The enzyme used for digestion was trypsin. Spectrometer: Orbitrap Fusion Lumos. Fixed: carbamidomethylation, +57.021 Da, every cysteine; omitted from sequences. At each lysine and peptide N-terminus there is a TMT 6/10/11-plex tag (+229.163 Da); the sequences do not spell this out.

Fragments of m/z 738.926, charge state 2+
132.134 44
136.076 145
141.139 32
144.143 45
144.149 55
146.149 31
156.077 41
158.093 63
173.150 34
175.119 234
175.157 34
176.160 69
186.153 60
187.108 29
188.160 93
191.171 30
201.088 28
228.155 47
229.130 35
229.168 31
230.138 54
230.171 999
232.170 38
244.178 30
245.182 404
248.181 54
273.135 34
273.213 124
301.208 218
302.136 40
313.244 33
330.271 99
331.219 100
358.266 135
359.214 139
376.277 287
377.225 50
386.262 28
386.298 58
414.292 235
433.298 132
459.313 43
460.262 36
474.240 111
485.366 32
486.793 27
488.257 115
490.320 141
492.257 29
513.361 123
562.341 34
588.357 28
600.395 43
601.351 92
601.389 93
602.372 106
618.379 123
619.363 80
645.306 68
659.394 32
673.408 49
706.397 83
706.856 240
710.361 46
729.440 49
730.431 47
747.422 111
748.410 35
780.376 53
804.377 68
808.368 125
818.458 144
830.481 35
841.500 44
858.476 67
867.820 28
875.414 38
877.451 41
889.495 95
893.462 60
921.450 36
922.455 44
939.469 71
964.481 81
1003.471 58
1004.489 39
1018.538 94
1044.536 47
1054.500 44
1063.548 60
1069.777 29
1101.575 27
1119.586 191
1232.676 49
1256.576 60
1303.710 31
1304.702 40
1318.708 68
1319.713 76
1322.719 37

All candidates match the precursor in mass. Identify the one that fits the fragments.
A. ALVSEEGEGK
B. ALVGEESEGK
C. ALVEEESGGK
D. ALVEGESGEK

A, sequence ALVSEEGEGK. b and y ions matched to peaks: 16 for A, 10 for B, 11 for C and 8 for D.

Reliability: 0.90
Peak assignments: {"230.171": "intact tag", "376.277": "y1", "414.292": "b2", "301.208": "b1", "358.266": "y1-18", "433.298": "y2", "273.213": "a1", "513.361": "b3", "601.351": "y4-18", "964.481": "y7", "619.363": "y4", "858.476": "b6", "1063.548": "y8", "386.298": "a2", "729.440": "b5", "1044.536": "b8", "600.395": "b4", "877.451": "y6", "748.410": "y5", "830.481": "a6", "562.341": "y3", "485.366": "a3", "1101.575": "b9"}